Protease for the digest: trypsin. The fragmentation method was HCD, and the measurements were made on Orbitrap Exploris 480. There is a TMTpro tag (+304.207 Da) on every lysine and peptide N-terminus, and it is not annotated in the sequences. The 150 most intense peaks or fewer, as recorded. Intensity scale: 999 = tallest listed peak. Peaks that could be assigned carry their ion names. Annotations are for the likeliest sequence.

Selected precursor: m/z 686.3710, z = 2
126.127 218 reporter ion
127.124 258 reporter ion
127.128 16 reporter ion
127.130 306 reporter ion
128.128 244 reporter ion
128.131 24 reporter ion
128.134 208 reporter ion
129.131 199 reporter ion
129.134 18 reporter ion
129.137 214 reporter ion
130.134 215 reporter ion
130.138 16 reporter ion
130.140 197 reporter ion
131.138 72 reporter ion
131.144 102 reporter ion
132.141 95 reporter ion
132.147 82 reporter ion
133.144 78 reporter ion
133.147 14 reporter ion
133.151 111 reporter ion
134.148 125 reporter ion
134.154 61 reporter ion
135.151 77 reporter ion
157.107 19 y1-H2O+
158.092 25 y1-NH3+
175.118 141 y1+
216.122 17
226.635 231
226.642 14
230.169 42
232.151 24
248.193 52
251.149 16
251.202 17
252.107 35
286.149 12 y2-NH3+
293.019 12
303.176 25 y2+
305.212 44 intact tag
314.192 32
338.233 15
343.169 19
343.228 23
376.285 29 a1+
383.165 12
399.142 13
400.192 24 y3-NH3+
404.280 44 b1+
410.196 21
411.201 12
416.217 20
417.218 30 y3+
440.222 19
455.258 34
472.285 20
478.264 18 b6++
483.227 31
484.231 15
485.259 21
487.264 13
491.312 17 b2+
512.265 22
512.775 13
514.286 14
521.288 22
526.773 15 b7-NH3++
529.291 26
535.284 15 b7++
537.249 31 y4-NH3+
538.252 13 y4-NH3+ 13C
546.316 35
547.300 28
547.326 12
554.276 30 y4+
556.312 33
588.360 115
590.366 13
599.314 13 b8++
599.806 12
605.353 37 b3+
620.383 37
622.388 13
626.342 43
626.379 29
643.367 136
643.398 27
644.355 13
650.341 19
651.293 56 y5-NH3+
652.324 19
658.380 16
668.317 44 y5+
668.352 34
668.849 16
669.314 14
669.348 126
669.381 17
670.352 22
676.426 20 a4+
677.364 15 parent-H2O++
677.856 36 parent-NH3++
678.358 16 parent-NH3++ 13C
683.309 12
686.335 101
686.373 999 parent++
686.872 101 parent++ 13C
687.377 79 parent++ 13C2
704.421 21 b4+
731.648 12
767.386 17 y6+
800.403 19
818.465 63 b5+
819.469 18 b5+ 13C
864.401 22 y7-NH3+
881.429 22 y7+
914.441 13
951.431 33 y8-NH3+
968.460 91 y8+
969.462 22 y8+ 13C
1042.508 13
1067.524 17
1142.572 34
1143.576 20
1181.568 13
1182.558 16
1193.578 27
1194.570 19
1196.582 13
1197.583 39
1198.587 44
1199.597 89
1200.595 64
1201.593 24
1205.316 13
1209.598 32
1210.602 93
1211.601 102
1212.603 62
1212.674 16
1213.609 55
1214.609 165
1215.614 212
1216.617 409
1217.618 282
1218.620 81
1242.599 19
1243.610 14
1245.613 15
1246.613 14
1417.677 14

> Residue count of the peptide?
9 amino acid residues.

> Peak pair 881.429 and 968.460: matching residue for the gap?
Between the peaks lies a gap of 87.031, matching serine (S), for which the residue mass is 87.032.

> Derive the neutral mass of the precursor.
Evaluating 2 × (m/z − 1.00728) gives 1370.727 Da.

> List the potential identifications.
VSNVNHNQR
P(correct): 99%

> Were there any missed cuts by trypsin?
No.

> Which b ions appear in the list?
b1, b2, b3, b4, b5, b6, b7 and b8.